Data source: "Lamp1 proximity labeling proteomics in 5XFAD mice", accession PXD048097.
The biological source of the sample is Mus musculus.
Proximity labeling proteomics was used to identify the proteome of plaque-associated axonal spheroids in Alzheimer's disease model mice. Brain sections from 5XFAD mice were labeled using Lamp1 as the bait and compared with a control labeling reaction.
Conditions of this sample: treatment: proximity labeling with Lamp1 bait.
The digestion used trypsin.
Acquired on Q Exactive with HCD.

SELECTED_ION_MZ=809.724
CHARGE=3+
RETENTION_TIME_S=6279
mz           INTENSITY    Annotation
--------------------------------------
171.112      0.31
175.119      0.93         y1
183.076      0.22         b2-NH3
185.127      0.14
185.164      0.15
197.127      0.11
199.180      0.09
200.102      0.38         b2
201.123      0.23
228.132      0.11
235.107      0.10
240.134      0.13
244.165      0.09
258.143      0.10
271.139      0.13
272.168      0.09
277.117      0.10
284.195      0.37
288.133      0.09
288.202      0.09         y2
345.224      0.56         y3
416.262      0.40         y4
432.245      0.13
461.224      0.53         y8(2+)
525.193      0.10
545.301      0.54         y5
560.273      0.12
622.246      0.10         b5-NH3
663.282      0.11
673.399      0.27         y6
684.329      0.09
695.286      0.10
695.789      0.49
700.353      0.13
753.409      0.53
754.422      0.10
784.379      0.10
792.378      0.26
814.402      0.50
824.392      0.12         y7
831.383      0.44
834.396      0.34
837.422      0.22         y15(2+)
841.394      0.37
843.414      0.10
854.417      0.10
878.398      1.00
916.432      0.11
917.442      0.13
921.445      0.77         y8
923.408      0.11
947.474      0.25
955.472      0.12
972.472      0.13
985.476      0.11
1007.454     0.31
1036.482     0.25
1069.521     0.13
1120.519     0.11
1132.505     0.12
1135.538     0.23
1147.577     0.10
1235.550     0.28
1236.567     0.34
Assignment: AQFEYDPAKDDLIPC[+47.9847]KEAGIR
Probability: 85%
Modified residues: trioxidation on C15
Molecular formula: C105H163N27O37S
Theoretical neutral mass: 2426.1424 Da
Matched intensity: 33%
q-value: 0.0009
Source protein: Peripheral plasma membrane protein CASK (Cask, O70589)
Organism: Mus musculus
Precursor neutral mass: 2426.150 Da
Order taken from the database: A1-Q2, F3-D6, P7-I13